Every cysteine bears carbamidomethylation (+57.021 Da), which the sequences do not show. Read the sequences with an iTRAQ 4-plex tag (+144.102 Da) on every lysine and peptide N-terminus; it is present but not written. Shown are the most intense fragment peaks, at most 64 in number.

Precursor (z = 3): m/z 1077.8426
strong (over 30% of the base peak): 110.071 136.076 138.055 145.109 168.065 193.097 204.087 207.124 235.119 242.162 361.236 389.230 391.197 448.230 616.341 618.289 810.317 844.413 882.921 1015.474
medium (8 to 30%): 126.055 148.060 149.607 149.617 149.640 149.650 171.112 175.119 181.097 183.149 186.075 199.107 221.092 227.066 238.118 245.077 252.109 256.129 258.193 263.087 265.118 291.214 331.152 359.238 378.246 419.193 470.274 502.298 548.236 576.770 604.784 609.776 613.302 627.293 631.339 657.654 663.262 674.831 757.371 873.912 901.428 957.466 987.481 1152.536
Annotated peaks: 148.060 is y1 | 263.087 is y2 | 810.317 is y7 | 242.162 is b1 | 389.230 is b2 | 844.413 is b6 | 901.428 is b7 | 1015.474 is b8 | 1152.536 is b9 | 576.770 is b9^2 | 627.293 is b10^2 | 757.371 is b12^2 | 882.921 is b14^2 | 245.077 is y2-H2O | 618.289 is b10-H2O^2 | 674.831 is b11-H2O^2 | 873.912 is b14-H2O^2 | 361.236 is a2 | 987.481 is a8 | 238.118 is internal-PTG-H2O | 256.129 is internal-PTG | 419.193 is internal-PTGY | 448.230 is internal-NPHV | 548.236 is internal-PTGYE | 663.262 is internal-PTGYED | 110.071 is imm H | 136.076 is imm Y | 145.109 is intact tag
Best match: PFPWGDGNHTLFHNPHVNPLPTGYEDE
Est. probability: 0.90
Elemental formula: C146[13C]3H203N38[15N]O43
Calculated mass: 3230.4968 Da
Precursor mass error: +2.8 ppm
Cleavages seen: 12 of 26
Species: Mus musculus
Observed mass: 3230.506 Da

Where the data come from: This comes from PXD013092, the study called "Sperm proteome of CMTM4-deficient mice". Species sampled: Mus musculus. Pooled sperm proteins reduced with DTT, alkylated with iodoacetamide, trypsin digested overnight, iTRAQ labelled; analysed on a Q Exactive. Proteolytic enzyme: trypsin. The mass spectrometer used for acquisition was Q Exactive.